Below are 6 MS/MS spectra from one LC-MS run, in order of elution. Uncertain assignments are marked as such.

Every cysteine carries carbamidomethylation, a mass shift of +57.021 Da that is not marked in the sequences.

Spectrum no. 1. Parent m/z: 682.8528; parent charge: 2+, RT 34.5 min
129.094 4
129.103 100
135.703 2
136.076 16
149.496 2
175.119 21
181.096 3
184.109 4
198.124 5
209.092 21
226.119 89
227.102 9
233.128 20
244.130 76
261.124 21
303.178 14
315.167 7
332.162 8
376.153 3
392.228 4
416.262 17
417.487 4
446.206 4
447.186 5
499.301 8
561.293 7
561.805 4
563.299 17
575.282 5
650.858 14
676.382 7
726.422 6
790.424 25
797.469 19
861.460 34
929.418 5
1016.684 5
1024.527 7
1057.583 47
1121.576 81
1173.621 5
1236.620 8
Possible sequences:
1) KDPYANLM[+15.9949]LQR, 99%
Theoretical neutral mass: 1363.6918 Da
Explained peaks: 175.119 -> y1 +R, 303.178 -> y2 +Q, 416.262 -> y3 +L, 563.299 -> y4 +M[+15.9949], 676.382 -> y5 +L, 790.424 -> y6 +N, 861.460 -> y7 +A, 1024.527 -> y8 +Y, 1121.576 -> y9 +P, 561.293 -> y9^2+, 244.130 -> b2 +KD, 575.282 -> b5 +PYA, 499.301 -> y4-64, 726.422 -> y6-64, 797.469 -> y7-64, 1057.583 -> y9-64, 226.119 -> b2-18, 227.102 -> b2-17, 650.858 -> precursor-64^2+, 233.128 -> internal PY-28, 261.124 -> internal PY, 332.162 -> internal PYA, 376.153 -> internal DPY, 446.206 -> internal PYAN, 447.186 -> internal DPYA, 136.076 -> immonium Y

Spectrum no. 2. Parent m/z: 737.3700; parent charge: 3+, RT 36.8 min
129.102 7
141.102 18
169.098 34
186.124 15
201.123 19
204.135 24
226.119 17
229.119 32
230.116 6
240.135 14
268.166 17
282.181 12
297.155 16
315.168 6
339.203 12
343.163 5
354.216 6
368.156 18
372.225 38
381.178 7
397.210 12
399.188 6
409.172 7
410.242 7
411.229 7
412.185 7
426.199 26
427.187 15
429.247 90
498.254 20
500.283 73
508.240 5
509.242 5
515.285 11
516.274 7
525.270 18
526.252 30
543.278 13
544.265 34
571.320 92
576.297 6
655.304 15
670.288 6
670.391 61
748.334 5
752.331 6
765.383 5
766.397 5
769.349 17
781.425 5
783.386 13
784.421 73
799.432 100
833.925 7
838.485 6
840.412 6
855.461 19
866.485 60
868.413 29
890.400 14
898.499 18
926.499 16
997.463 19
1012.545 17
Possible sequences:
1) VEN[+0.9840]SIPAAGETQNVEVAAGPAGK, 70%
2) VENSIPAAGETQ[+0.9840]NVEVAAGPAGK, 20%
Explained peaks for the leading candidate: 204.135 -> y2 +GK, 372.225 -> y4 +PA, 429.247 -> y5 +G, 500.283 -> y6 +A, 571.320 -> y7 +A, 670.391 -> y8 +V, 799.432 -> y9 +E, 898.499 -> y10 +V, 1012.545 -> y11 +N, 833.925 -> y18^2+, 229.119 -> b2 +VE, 544.265 -> b5 +N[+0.9840]SI, 783.386 -> b8 +PAA, 840.412 -> b9 +G, 129.102 -> y1-18, 186.124 -> y2-18, 354.216 -> y4-18, 781.425 -> y9-18, 526.252 -> b5-18, 765.383 -> b8-18, 201.123 -> a2, 141.102 -> internal PA-28, 169.098 -> internal PA, 226.119 -> internal AGP, 230.116 -> internal TQ, 240.135 -> internal PAA, 282.181 -> internal IPA, 297.155 -> internal PAAG, 343.163 -> internal NVE, 426.199 -> internal PAAGE

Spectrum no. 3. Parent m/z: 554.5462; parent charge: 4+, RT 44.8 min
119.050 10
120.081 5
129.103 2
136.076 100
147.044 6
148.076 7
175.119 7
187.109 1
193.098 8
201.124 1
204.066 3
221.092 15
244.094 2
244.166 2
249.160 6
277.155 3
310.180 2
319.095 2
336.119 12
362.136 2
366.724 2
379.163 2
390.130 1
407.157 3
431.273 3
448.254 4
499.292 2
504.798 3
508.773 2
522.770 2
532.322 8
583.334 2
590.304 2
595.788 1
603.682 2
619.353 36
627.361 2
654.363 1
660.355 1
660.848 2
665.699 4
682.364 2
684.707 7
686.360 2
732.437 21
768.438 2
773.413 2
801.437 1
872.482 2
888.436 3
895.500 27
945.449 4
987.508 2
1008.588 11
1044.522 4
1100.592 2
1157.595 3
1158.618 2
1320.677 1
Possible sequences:
1) YGDAFIRGNNVLYISTQKR, 99%
Theoretical neutral mass: 2214.1546 Da
Explained peaks: 175.119 -> y1 +R, 431.273 -> y3 +QK, 532.322 -> y4 +T, 619.353 -> y5 +S, 310.180 -> y5^2+, 732.437 -> y6 +I, 366.724 -> y6^2+, 895.500 -> y7 +Y, 448.254 -> y7^2+, 1008.588 -> y8 +L, 504.798 -> y8^2+, 603.682 -> y15^3+, 627.361 -> y16^3+ +A, 665.699 -> y17^3+ +D, 684.707 -> y18^3+ +G, 221.092 -> b2 +YG, 336.119 -> b3 +D, 407.157 -> b4 +A, 1320.677 -> b12, 595.788 -> b11-17^2+, 193.098 -> a2, 379.163 -> a4, 201.124 -> internal IS, 244.094 -> internal GDA, 249.160 -> internal LY-28, 277.155 -> internal LY, 120.081 -> immonium F, 136.076 -> immonium Y

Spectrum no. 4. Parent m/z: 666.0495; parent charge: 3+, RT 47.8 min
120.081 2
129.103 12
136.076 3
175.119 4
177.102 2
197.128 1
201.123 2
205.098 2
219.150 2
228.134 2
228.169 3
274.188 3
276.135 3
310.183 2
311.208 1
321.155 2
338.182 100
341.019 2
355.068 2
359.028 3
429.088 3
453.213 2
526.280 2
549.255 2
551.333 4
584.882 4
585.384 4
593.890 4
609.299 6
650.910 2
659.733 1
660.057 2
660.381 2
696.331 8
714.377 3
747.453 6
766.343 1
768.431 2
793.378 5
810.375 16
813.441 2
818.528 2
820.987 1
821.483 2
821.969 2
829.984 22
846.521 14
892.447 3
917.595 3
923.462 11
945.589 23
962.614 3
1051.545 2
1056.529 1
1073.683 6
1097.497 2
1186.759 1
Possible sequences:
1) [-17.0265]-QIIGRPVVVKLNSGVDYR, 99%
Theoretical neutral mass: 1995.1265 Da
Explained peaks: 175.119 -> y1 +R, 338.182 -> y2 +Y, 453.213 -> y3 +D, 609.299 -> y5 +GV, 696.331 -> y6 +S, 810.375 -> y7 +N, 923.462 -> y8 +L, 1051.545 -> y9 +K, 526.280 -> y9^2+, 551.333 -> b5, 747.453 -> b7 +PV, 846.521 -> b8 +V, 945.589 -> b9 +V, 1073.683 -> b10 +K, 1186.759 -> b11 +L, 593.890 -> b11^2+, 650.910 -> b12^2+ +N, 829.984 -> b16^2+, 321.155 -> y2-17, 584.882 -> b11-18^2+, 820.987 -> b16-18^2+, 197.128 -> a2, 818.528 -> a8, 917.595 -> a9, 660.381 -> precursor-17^3+, 228.134 -> internal LN, 228.169 -> internal VK, 136.076 -> immonium Y, 585.384 -> b11-18^2+ iso1, 821.483 -> b16-18^2+ iso1

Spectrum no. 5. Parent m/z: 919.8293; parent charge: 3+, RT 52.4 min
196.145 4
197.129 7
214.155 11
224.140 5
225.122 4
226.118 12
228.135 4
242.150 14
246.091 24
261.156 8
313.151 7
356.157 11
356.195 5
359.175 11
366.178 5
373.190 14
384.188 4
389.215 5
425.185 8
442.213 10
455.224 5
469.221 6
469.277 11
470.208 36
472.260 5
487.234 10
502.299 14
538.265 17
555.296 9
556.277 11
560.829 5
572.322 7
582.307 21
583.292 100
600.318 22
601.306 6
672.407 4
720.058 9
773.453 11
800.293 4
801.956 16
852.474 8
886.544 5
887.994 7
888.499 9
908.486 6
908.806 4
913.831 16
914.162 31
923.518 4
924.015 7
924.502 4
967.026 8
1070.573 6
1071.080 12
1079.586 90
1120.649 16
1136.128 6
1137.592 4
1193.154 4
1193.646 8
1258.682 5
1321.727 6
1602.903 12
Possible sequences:
1) QLMNLPQSAATPALSNPHLTAVLQNK, 99%
Theoretical neutral mass: 2756.4643 Da
Explained peaks: 261.156 -> y2 +NK, 389.215 -> y3 +Q, 502.299 -> y4 +L, 672.407 -> y6 +AV, 773.453 -> y7 +T, 886.544 -> y8 +L, 1120.649 -> y10 +PH, 560.829 -> y10^2+, 1321.727 -> y12 +SN, 1602.903 -> y15 +PAL, 801.956 -> y15^2+, 852.474 -> y16^2+ +T, 887.994 -> y17^2+ +A, 923.518 -> y18^2+ +A, 967.026 -> y19^2+ +S, 1079.586 -> y21^2+ +PQ, 1136.128 -> y22^2+ +L, 1193.154 -> y23^2+ +N, 1258.682 -> y24^2+ +M, 242.150 -> b2 +QL, 373.190 -> b3 +M, 487.234 -> b4 +N, 600.318 -> b5 +L, 1070.573 -> y21-18^2+, 1071.080 -> y21-17^2+, 224.140 -> b2-18, 225.122 -> b2-17, 469.221 -> b4-18, 470.208 -> b4-17, 582.307 -> b5-18, 583.292 -> b5-17, 214.155 -> a2, 572.322 -> a5, 913.831 -> precursor-18^3+, 914.162 -> precursor-17^3+, 226.118 -> internal PQ, 228.135 -> internal NL, 246.091 -> internal MN, 313.151 -> internal PQS, 356.195 -> internal LQN, 359.175 -> internal LMN, 384.188 -> internal PQSA, 455.224 -> internal PQSAA, 472.260 -> internal LMNL, 556.277 -> internal PQSAAT, 888.499 -> y17^2+ iso1, 924.015 -> y18^2+ iso1, 1193.646 -> y23^2+ iso1

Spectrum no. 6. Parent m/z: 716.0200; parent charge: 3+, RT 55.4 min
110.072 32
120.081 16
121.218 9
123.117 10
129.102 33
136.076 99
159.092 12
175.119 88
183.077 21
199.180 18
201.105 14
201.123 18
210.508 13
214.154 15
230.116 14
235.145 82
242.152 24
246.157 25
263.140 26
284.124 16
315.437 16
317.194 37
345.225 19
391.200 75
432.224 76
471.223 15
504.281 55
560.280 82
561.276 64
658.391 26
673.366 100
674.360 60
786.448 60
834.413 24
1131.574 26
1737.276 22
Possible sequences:
1) YVQLPADEVDTQ[+0.9840]LLQDAAR, 85%
2) YVQLPADEVDTQLLQDAAR with an M+1 precursor, 5%
Theoretical neutral mass: 2145.0590 Da
Explained peaks for the leading candidate: 175.119 -> y1 +R, 246.157 -> y2 +A, 317.194 -> y3 +A, 432.224 -> y4 +D, 560.280 -> y5 +Q, 673.366 -> y6 +L, 786.448 -> y7 +L, 1131.574 -> y10 +DTQ[+0.9840], 263.140 -> b2 +YV, 391.200 -> b3 +Q, 504.281 -> b4 +L, 235.145 -> a2, 214.154 -> internal QL-28, 242.152 -> internal QL, 284.124 -> internal PAD, 136.076 -> immonium Y

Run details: Sample from Homo sapiens. Protease for the digest: trypsin. Fragmentation was done with HCD.